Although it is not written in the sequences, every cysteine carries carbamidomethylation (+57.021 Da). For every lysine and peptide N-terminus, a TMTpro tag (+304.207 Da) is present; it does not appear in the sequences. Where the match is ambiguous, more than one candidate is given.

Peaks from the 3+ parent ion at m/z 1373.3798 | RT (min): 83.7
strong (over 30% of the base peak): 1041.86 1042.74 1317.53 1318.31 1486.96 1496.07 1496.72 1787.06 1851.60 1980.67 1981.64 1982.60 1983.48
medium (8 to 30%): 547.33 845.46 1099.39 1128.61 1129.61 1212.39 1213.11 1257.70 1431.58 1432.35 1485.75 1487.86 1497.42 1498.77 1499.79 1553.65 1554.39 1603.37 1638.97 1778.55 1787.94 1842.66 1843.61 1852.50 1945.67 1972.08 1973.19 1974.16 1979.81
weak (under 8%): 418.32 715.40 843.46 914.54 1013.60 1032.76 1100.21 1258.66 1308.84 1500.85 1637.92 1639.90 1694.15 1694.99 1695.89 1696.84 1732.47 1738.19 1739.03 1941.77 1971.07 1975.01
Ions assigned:
ion	m/z
y7+	845.46
y13+	1498.77
y17++	1041.86
y18++	1099.39
y20++	1212.39
y22++	1317.53
y24++	1431.58
y25++	1496.07
y26++	1553.65
b1+	418.32
b2+	547.33
b4+	715.40
b5+	843.46
b6+	914.54
b7+	1013.60
b8+	1128.61
b9+	1257.70
b11+	1485.75
y17-H2O++	1032.76
y25-H2O++	1486.96
b8+ isotope	1129.61
b9+ isotope	1258.66
y13+ isotope	1499.79
Sequence: IEPAQAVDEVEPLPEDYYTRPVNLTEVTTLQQR 99%
Modifications: only the fixed ones; Molecular formula: C176[13C]7H290N44[15N]2O61; Calculated mass: 4117.1180 Da; Precursor mass error: -0.1 ppm; Share of listed intensity explained: 38%; Precursor neutral mass: 4117.118 Da; Stretches of unproven order: P3-A4, V10-E11, P12-L13, P14-E15, Y17-R20, P21-E26, V27-R33

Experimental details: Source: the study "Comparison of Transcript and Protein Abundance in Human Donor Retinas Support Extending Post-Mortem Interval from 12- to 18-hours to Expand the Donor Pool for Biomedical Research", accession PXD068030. The sample analysed here came from Homo sapiens. Sample conditions: material: retina (macular punch inferior to fovea); mixed in multiplex: post-mortem interval 12 h and 18 h, 7 donors; fraction: high pH fraction 21% acetonitrile. Enzymatic digestion was performed using trypsin. Note that the data were acquired on Orbitrap Eclipse with CID fragmentation. Fragment tolerance: 0.5 m/z.